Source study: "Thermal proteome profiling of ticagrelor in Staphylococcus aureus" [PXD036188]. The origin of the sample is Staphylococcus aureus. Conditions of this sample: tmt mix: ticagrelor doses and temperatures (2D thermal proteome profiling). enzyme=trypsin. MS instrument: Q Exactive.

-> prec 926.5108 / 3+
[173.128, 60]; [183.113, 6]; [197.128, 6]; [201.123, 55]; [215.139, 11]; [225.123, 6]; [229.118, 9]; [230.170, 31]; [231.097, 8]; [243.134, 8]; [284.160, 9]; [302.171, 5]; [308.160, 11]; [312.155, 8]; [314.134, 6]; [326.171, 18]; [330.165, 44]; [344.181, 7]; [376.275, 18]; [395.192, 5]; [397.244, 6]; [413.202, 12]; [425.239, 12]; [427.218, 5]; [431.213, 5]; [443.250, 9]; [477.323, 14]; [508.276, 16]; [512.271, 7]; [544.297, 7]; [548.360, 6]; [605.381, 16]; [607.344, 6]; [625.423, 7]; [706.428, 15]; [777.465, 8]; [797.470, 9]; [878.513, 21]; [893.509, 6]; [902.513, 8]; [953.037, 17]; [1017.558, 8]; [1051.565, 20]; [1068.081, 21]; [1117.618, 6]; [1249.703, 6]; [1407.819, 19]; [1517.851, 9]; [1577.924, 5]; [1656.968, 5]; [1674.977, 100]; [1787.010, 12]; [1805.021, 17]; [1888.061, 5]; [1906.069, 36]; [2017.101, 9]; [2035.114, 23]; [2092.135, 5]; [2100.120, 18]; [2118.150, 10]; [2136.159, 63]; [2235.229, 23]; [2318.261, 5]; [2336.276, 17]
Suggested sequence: TVELTVTETEPGIK(tmt)GDTATGATK(tmt)
Chance of being right: 0.99
PTMs: a TMT 6/10/11-plex tag on K14 and a TMT 6/10/11-plex tag on K23
Calculated monoisotopic mass: 2776.5112 Da
Explained intensity: 64%
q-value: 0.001
Protein match: Elongation factor P (efp, P64038)
Protein's organism: Staphylococcus aureus
Matched peaks: 173.128 [a2], 183.113 [b2-H2O], 197.128 [internal LT-H2O], 201.123 [b2], 215.139 [internal LT], 225.123 [internal EL-H2O], 229.118 [internal VE], 230.170 [whole tag], 231.097 [internal TE], 243.134 [internal EL], 302.171 [a3], 312.155 [b3-H2O], 326.171 [internal ELT-H2O], 330.165 [b3], 344.181 [internal ELT], 376.275 [y1], 425.239 [b4-H2O], 431.213 [internal TVTE], 443.250 [b4], 477.323 [y2], 544.297 [b5], 548.360 [y3], 605.381 [y4], 625.423 [internal PGIK(tmt)], 706.428 [y5], 777.465 [y6], 797.470 [internal PGIK(tmt)GD], 878.513 [y7], 893.509 [y14-H2O²⁺], 902.513 [y14²⁺], 953.037 [y15²⁺], 1017.558 [y16²⁺], 1068.081 [y17²⁺], 1117.618 [y18²⁺], 1407.819 [y10], 1577.924 [y12], 1656.968 [y13-H2O], 1674.977 [y13], 2318.261 [y19-NH3]